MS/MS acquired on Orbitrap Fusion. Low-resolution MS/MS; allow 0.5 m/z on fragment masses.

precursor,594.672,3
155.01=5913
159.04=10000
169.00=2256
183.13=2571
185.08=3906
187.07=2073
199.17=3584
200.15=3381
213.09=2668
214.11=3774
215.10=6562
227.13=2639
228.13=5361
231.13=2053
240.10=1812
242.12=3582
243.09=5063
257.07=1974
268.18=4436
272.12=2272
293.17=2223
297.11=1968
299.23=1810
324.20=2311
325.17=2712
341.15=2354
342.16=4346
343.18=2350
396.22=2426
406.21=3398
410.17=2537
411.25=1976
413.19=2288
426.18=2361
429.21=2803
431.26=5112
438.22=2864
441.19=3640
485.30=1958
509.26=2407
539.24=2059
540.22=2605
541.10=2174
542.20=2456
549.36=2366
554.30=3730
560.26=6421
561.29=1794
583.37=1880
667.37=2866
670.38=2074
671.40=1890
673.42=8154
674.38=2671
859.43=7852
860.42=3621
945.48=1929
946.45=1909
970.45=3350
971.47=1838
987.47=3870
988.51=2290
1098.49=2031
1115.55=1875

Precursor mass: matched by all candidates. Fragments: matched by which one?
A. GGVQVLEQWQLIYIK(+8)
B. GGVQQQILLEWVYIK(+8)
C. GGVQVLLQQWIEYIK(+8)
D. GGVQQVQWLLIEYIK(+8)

Selected: C, GGVQVLLQQWIEYIK(+8). Matching b and y ions: 9 for A, 5 for B, 14 for C and 7 for D.

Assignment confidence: very strong, 99%
Identified fragments: 159.04 immonium W | 673.42 y5 | 859.43 y6 | 560.26 y4 | 155.01 y1 | 431.26 y3 | 268.18 y2 | 342.16 b4 | 987.47 y7 | 214.11 b3 | 554.30 b6 | 441.19 b5 | 860.42 y6+i | 667.37 b7 | 325.17 b7-18^2 or b4-17 | 674.38 y5+i | 549.36 y8-18^2 | 324.20 b4-18 | 988.51 y7+i | 413.19 y3-18 or a5 | 1098.49 y8-17 | 485.30 y7-18^2 | 1115.55 y8 | 561.29 y4+i